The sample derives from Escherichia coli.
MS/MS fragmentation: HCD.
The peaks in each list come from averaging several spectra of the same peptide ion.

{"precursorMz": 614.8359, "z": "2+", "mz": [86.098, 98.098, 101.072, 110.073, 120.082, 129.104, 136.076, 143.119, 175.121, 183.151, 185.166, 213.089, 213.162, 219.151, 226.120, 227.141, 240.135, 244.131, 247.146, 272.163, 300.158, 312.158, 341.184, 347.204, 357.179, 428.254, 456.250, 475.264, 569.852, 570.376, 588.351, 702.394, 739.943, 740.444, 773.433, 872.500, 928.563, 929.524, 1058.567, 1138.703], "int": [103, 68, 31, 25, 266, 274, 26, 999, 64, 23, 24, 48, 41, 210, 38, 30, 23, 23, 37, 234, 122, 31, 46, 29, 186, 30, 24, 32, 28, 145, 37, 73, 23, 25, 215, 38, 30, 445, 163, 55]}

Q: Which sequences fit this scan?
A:
* [+57.0215]-IEGVANLQATR (prob. 0.95)

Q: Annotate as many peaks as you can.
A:
143.119 a1
929.524 y9
272.163 a2
773.433 y7
357.179 b3
1058.567 y10
300.158 b2
86.098 imm. L/I
702.394 y6
175.121 y1
872.500 y8
588.351 y5
475.264 y4
101.072 imm. Q
428.254 a4
347.204 y3
456.250 b4

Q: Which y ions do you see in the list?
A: y1, y3, y4, y5, y6, y7, y8, y9 and y10.

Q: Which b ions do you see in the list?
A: b2, b3 and b4.

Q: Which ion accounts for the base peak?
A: m/z 143.119 is a1: the first residue (I), charge 1+, minus CO.

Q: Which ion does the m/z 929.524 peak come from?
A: m/z 929.524 is y9: the last 9 residues (GVANLQATR), charge 1+.